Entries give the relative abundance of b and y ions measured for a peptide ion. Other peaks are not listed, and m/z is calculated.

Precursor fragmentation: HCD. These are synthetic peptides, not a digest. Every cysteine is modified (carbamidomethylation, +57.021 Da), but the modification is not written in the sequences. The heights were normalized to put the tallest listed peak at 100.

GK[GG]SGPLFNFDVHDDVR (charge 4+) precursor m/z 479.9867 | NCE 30
175.12 <31> "y1"
271.14 <35> "b5++"
274.19 <52> "y2"
300.17 <17> "b2"
321.15 <43> "y5++"
327.68 <9> "b6++"
370.69 <32> "y6++"
387.20 <12> "b3"
389.21 <15> "y3"
428.20 <25> "y7++"
444.22 <28> "b4"
491.91 <12> "y12+++"
501.74 <61> "y8++"
504.24 <36> "y4"
541.27 <10> "b5"
558.76 <100> "y9++"
632.29 <85> "y10++"
641.30 <72> "y5"
654.36 <70> "b6"
688.83 <19> "y11++"
740.37 <43> "y6"
855.40 <50> "y7"
1002.46 <14> "y8"

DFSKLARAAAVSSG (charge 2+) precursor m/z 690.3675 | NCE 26
163.07 <18> "y2"
250.10 <34> "y3"
263.10 <19> "b2"
349.17 <9> "y4"
350.13 <8> "b3"
420.21 <8> "y5"
480.77 <7> "b9++"
515.80 <13> "y11++"
516.29 <55> "b10++"
559.32 <30> "y12++"
565.82 <100> "b11++"
591.31 <15> "b5"
609.34 <67> "b12++"
632.85 <24> "y13++"
652.85 <27> "b13++"
718.38 <9> "y8"
789.42 <35> "y9"
818.45 <11> "b7"
889.49 <9> "b8"
902.51 <32> "y10"
960.53 <13> "b9"
1031.56 <28> "b10"
1117.63 <13> "y12"
1130.63 <37> "b11"

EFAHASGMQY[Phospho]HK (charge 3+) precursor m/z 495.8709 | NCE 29
147.11 <25> "y1"
264.10 <6> "y3++"
277.12 <15> "b2"
284.17 <22> "y2"
328.13 <16> "y4++"
393.65 <20> "y5++"
422.16 <30> "y6++"
465.68 <50> "y7++"
501.20 <58> "y8++"
527.20 <94> "y3"
569.73 <100> "y9++"
605.25 <92> "y10++"
655.26 <78> "y4"
670.25 <9> "b11++"
678.78 <30> "y11++"
700.30 <8> "b7"
786.30 <8> "y5"
843.32 <22> "y6"
930.35 <34> "y7"
1001.39 <34> "y8"

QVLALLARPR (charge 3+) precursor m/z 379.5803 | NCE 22
228.13 <3> "b2"
250.16 <2> "y4++"
306.70 <11> "y5++"
363.24 <31> "y6++"
398.76 <78> "y7++"
455.30 <100> "y8++"
504.84 <8> "y9++"

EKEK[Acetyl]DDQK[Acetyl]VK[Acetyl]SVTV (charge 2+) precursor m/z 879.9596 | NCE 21
219.13 <30> "y2"
258.14 <3> "b2"
318.20 <7> "y3"
405.23 <14> "y4"
575.34 <26> "y5"
672.32 <2> "b5"
674.41 <4> "y6"
677.85 <42> "b10++"
721.36 <43> "b11++"
770.90 <72> "b12++"
787.35 <3> "b6"
821.42 <100> "b13++"
844.51 <3> "y7"
915.41 <3> "b7"
972.57 <2> "y8"
1085.51 <15> "b8"
1184.58 <43> "b9"
1354.68 <38> "b10"
1441.72 <8> "b11"
1540.79 <12> "b12"

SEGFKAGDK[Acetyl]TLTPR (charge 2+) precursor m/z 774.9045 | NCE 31
217.08 <17> "b2"
272.17 <14> "y2"
274.10 <32> "b3"
373.22 <10> "y3"
421.17 <5> "b4"
549.27 <3> "b5"
564.82 <33> "y10++"
620.30 <15> "b6"
638.36 <11> "y11++"
666.87 <23> "y12++"
731.39 <4> "y13++"
757.46 <28> "y6"
792.35 <4> "b8"
872.48 <9> "y7"
929.51 <61> "y8"
1000.54 <100> "y9"
1128.64 <31> "y10"
1332.73 <11> "y12"

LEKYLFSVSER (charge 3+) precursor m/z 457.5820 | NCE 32
175.12 <33> "y1"
196.10 <2> "y3++"
243.13 <9> "b2"
245.63 <2> "y4++"
304.16 <8> "y2"
371.23 <5> "b3"
391.19 <100> "y3"
441.24 <1> "b7++"
490.26 <46> "y4"
534.29 <14> "b4"
564.81 <4> "y9++"
577.29 <97> "y5"
647.38 <10> "b5"
724.36 <22> "y6"
794.44 <2> "b6"
837.45 <11> "y7"
881.48 <2> "b7"
1000.51 <11> "y8"

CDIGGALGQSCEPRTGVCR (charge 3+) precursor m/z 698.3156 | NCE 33
175.12 <6> "y1"
276.06 <44> "b2"
389.15 <11> "b3"
423.22 <8> "y7++"
611.28 <6> "y10++"
675.31 <5> "y11++"
703.82 <39> "y12++"
760.36 <25> "y13++"
795.88 <12> "y14++"
824.39 <27> "y15++"
845.44 <5> "y7"
852.90 <100> "y16++"
909.44 <29> "y17++"
966.95 <7> "y18++"

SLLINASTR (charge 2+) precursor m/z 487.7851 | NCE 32
175.12 <7> "y1"
201.12 <71> "b2"
276.17 <2> "y2"
314.21 <30> "b3"
331.19 <1> "y6++"
363.20 <9> "y3"
387.73 <1> "y7++"
434.24 <16> "y4"
548.28 <100> "y5"
661.36 <82> "y6"
774.45 <69> "y7"

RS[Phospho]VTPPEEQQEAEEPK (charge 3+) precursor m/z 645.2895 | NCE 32
147.11 <15> "y1"
187.11 <4> "y3++"
244.17 <100> "y2"
311.14 <20> "b5++"
324.11 <5> "b2"
359.67 <5> "b6++"
373.21 <18> "y3"
424.19 <6> "b7++"
488.71 <8> "b8++"
502.25 <21> "y4"
524.22 <71> "b4"
573.29 <61> "y5"
621.28 <13> "b5"
657.30 <11> "y11++"
681.29 <5> "b11++"
702.33 <79> "y6"
705.82 <32> "y12++"
830.39 <66> "y7"
847.37 <71> "b7"
958.45 <32> "y8"
976.41 <35> "b8"
1087.49 <19> "y9"
1104.47 <13> "b9"
1216.53 <7> "y10"
1313.59 <7> "y11"